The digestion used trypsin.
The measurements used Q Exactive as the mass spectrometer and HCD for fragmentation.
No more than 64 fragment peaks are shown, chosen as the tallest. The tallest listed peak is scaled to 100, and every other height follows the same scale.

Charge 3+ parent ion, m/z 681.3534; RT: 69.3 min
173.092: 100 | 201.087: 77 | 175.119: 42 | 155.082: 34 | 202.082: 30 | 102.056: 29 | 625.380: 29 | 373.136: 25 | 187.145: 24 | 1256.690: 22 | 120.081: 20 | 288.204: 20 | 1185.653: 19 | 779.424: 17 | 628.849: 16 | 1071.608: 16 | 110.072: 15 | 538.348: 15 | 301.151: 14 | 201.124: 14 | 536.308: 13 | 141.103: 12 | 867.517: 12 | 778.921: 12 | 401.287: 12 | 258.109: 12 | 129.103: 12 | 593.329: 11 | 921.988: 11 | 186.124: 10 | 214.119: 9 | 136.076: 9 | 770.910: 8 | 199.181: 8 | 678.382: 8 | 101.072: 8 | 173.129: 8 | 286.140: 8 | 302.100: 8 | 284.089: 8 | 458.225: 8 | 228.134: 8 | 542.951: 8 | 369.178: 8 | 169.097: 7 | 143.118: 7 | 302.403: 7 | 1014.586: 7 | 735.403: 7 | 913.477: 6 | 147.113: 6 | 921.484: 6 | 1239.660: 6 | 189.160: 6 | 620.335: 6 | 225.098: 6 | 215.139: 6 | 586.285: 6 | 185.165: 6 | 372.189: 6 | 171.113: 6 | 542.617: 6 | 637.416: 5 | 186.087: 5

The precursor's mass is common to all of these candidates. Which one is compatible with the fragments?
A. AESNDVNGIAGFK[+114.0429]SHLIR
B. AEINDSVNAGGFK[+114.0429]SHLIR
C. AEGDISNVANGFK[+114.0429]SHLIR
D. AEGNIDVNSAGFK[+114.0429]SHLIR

The answer is C.

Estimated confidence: 0.99
Annotated peaks: imm(E) at 102.056, imm(H) at 110.072, imm(F) at 120.081, internal-VA-CO at 143.118, internal-VA at 171.113, a2 at 173.092, internal-IS-CO at 173.129, y1 at 175.119, internal-AN at 186.087, internal-NV-CO at 186.124, b2 at 201.087, internal-IS at 201.124, internal-SN at 202.082, internal-NV at 214.119, internal-SH at 225.098, b3 at 258.109, internal-EGD-H2O at 284.089, internal-GDI at 286.140, y2 at 288.204, internal-SNV at 301.151, internal-EGD at 302.100, internal-SNVA at 372.189, b4 at 373.136, y3 at 401.287, y8^2 at 536.308, y4 at 538.348, y9^2 at 593.329, y10-NH3^2 at 620.335, y5 at 625.380, y10^2 at 628.849, y11^2 at 678.382, y12^2 at 735.403, y13^2 at 778.921, y13^2 13C at 779.424, y6 at 867.517, y16^2 at 921.484, y16^2 13C at 921.988, y7 at 1014.586, y8 at 1071.608, y9 at 1185.653, y10-NH3 at 1239.660, y10 at 1256.690